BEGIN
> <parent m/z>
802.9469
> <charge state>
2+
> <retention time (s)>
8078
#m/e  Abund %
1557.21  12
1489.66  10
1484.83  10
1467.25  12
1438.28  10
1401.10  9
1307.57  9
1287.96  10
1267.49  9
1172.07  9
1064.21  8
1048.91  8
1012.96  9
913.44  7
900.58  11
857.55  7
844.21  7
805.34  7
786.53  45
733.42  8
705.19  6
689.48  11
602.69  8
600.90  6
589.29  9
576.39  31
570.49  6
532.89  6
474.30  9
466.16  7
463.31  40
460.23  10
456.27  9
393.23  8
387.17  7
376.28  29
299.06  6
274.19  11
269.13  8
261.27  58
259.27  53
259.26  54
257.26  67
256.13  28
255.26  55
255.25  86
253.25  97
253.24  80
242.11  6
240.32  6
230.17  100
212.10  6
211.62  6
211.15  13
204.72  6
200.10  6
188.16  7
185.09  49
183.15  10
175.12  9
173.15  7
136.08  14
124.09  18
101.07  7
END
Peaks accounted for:
whole tag: 230.17
b2: 185.09
y5: 786.53
y2: 463.31
y3: 576.39
y1: 376.28
b3: 256.13
Imm-Y: 136.08
y6: 900.58
y4: 689.48
Imm-Q: 101.07
Candidate sequences:
  (+42.01)-AAAQGTYNPLLSK(+229.16) 99%
Modified residues: acetylation on the N-terminus and a TMT 6/10/11-plex tag on K13; Chemical formula: C69[13C]4H118N17[15N]O22; Calculated mass: 1603.8773 Da; Error: +1.2 ppm; Matched intensity: 28%; Backbone bonds with an ion: 8 of 12

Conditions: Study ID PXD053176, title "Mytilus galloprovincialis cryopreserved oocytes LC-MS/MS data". The biological material was derived from Mytilus galloprovincialis. Sample details: material: oocytes; multiplexed conditions: seawater control, DMSO 1.5 M, ethylene glycol 1.5 M, each cryoprotectant with flash freezing or monitored slow freezing; fraction: 4. Proteins were proteolysed with trypsin. Recorded on LTQ Orbitrap Elite.